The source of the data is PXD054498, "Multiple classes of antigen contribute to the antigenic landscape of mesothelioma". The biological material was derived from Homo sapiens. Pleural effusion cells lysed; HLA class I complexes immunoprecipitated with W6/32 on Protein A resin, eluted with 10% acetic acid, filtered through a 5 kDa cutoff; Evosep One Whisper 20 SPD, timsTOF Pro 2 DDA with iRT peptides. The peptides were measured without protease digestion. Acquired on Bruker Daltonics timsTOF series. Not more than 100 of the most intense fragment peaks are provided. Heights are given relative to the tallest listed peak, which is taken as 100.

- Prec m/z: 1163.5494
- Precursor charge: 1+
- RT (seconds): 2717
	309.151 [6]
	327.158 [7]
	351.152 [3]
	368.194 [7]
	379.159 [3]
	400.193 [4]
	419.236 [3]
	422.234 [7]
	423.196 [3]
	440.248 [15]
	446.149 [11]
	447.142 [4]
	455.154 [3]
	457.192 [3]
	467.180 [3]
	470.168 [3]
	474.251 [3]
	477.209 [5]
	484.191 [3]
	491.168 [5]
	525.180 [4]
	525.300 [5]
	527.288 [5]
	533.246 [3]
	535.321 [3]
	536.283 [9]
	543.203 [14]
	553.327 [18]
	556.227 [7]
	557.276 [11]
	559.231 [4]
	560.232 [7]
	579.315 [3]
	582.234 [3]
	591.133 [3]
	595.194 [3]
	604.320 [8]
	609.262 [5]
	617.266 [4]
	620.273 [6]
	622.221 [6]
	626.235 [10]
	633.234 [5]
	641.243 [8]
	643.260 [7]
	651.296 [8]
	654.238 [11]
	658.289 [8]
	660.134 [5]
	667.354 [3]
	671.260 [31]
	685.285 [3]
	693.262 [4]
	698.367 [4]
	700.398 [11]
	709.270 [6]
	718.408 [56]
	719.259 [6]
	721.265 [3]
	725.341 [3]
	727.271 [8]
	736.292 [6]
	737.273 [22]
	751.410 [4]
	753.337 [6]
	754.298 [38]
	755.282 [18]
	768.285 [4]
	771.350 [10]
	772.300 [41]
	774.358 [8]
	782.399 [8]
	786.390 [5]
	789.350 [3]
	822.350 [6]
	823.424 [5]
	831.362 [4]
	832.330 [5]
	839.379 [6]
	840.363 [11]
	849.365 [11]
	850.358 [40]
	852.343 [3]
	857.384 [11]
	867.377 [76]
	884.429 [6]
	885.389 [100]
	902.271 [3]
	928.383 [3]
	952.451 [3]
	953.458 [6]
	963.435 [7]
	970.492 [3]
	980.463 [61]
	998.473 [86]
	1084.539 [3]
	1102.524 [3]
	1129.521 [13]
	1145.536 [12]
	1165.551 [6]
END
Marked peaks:
m/z 718.408: y6
m/z 446.149: b4
m/z 543.203: b5
m/z 671.260: b6
m/z 772.300: b7
m/z 885.389: b8
m/z 998.473: b9
m/z 700.398: y6-H2O
m/z 654.238: b6-NH3
m/z 754.298: b7-H2O
m/z 755.282: b7-NH3
m/z 867.377: b8-H2O
m/z 980.463: b9-H2O
m/z 643.260: a6
m/z 857.384: a8
m/z 1145.536: precursor-H2O
m/z 440.248: internal PQTL
m/z 553.327: internal PQTLL
Suggested sequence: SEDNPQTLLF (firm, 99%)
PTMs: none | Elemental formula: C51H78N12O19 | Theoretical neutral mass: 1162.5506 Da | Precursor error: -7.3 ppm | Share of listed intensity explained: 56% | Bond coverage: 6 of 9 | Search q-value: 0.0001 | Residues whose order the peaks leave open: S1-N4